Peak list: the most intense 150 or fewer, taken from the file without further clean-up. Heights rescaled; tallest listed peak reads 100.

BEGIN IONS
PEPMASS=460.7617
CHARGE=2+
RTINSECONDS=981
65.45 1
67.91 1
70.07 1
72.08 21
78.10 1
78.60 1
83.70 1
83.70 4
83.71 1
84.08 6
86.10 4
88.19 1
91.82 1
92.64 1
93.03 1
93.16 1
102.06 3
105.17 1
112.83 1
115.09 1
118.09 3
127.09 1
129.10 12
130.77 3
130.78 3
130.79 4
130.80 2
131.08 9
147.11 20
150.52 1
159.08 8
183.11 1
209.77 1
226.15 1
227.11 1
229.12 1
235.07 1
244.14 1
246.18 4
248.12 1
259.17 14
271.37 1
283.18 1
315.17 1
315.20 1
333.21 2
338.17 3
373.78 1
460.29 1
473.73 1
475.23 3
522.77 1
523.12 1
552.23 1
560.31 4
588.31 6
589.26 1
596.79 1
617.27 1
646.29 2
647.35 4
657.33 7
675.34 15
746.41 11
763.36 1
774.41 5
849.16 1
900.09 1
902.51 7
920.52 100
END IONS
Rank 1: SRSGSISVK (secure)
Modifications: none
Theoretical neutral mass: 919.5087 Da
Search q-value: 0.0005
Organism: Homo sapiens
Measured neutral mass: 919.509 Da
Residues whose order the peaks leave open: S1-R2, S3-S5
Ions assigned: parent 920.52, V immonium 72.08, y1 147.11, b7 675.34, y1-H2O 129.10, a8 746.41, b7-H2O 657.33, b6 588.31, K-NH3 immonium 84.08, b8 774.41, L/I immonium 86.10, y2 246.18, a6 560.31, a7 647.35, b5 475.23, b7++ 338.17, y3 333.21, b2-NH3 227.11, y3-H2O 315.20, b2 244.14

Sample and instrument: Taxon: Homo sapiens. Recorded for this sample: material: ovarian tumor tissue; clinical group: high-grade serous ovarian carcinoma; extract: MHC class I immunoprecipitated peptides (W6/32). There was no protease digestion in this experiment. Measured on Q Exactive HF.